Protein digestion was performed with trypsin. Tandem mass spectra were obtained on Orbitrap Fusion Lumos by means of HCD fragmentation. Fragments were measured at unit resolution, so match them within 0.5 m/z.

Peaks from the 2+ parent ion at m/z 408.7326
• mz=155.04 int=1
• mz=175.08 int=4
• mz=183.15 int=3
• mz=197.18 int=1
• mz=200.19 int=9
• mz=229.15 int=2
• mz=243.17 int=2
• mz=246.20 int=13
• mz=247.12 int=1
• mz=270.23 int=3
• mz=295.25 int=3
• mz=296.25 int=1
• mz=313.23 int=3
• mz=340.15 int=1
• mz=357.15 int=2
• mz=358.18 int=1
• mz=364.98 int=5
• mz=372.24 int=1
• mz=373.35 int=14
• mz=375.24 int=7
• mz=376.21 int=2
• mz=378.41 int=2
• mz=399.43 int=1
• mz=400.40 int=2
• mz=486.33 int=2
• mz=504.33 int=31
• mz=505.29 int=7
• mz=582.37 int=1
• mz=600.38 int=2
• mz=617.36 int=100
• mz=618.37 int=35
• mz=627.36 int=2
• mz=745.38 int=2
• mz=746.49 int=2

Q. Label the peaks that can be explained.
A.
ion	m/z
y1 +R	175.08
y2 +A	246.20
y3 +E	375.24
y4 +E	504.33
y5 +L	617.36
y6 +K	745.38
y6(2+)	373.35
b2 +AK	200.19
b3 +L	313.23
y4-H2O	486.33
y5-NH3	600.38
b2-NH3	183.15
b3-H2O	295.25
y3 iso1	376.21
y4 iso1	505.29
y5 iso1	618.37

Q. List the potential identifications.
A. AKLEEAR (very strong)

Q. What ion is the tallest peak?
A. It is y5 at m/z 617.36: the last 5 residues (LEEAR), charge 1+.

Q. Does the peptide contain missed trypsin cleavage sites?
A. Uncut after K2; total 1.

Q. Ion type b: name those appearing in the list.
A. b2 and b3.

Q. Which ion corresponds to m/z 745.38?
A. The peak at m/z 745.38 belongs to y6, i.e. the last 6 residues (KLEEAR), charge 1+.